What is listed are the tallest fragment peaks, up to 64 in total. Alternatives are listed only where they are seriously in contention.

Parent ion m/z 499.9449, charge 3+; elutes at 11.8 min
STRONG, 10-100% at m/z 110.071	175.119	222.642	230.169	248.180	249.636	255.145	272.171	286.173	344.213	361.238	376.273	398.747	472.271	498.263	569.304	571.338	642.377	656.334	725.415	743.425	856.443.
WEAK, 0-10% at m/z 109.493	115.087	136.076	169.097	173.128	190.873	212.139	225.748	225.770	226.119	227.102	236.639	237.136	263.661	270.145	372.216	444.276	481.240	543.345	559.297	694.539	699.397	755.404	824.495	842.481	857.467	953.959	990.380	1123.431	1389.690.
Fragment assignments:
y1 +R 175.12
y2 +P 272.17
y4 +PE 498.26
y4²⁺ 249.64
y5 +A 569.30
y6 +S 656.33
y7 +V 755.40
y8 +T 856.44
b1 +(tmt)-N 344.21
b2 +Q 472.27
b3 +V 571.34
b4 +A 642.38
b5 +T 743.43
b6 +V 842.48
y2-NH3 255.15
y4-NH3 481.24
b5-H2O 725.42
a2 444.28
a3 543.35
int AP 169.10
int PE 227.10
intact tag 230.17
Sequences that fit:
  (tmt)-NQVATVSAPEPR | high
Formula: C61[13C]4H109N18[15N]O21
Intensity explained: 77%
Taxon: Qipengyuania flava
Precursor neutral mass: 1496.813 Da
Peptide ends: one end was not made by the enzyme

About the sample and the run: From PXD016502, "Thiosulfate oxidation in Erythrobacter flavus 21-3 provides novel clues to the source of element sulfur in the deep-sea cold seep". Sample: Qipengyuania flava. Sample conditions: strain: 21-3; genome: CP032228; material: cells; genotype: wild type; medium: 2216E marine broth in artificial seawater. The proteins underwent trypsin digestion. Note that the data were acquired on Q Exactive Plus with HCD fragmentation.